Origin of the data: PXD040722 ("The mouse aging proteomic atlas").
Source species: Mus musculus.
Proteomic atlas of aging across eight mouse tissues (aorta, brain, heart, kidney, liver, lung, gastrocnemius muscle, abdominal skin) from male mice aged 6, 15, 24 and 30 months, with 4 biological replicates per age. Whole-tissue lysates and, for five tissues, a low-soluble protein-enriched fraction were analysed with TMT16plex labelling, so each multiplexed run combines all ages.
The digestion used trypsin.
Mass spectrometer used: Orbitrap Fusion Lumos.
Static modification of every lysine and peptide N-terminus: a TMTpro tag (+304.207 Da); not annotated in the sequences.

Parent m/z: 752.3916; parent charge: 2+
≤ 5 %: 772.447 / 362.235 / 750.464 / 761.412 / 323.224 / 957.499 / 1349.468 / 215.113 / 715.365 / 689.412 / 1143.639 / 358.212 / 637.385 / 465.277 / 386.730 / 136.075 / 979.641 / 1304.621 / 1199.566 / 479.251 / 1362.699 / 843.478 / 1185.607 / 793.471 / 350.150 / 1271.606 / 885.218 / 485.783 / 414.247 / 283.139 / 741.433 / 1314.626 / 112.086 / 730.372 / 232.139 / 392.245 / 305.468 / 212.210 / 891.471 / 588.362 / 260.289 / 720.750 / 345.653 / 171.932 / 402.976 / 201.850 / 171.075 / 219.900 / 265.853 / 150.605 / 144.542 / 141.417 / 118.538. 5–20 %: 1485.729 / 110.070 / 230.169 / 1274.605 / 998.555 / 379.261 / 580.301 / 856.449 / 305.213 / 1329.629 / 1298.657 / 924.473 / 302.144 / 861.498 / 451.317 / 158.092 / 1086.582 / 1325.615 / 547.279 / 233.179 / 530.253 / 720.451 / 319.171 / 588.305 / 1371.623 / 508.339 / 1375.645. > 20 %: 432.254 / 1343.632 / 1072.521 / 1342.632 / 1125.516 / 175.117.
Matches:
1. GW(diox)YLTDLSGR (prob. 90%)
Chemical formula: C61[13C]7H103N15[15N]2O21
Backbone bonds with an ion: 9 of 9
Neutral mass: 1502.769 Da
Fragment matches: 432.254: y4, 1072.521: b6, 1125.516: y9-17, 175.117: y1, 580.301: b2, 856.449: b4, 305.213: tag ion, 924.473: y8, 302.144: y3-17, 158.092: y1-17, 547.279: y5, 530.253: y5-17, 319.171: y3, 362.235: b1, 761.412: y7, 957.499: b5, 215.113: y2-17, 715.365: a3, 136.075: imm(Y), 1185.607: b7, 414.247: y4-18, 112.086: imm(R-17), 232.139: y2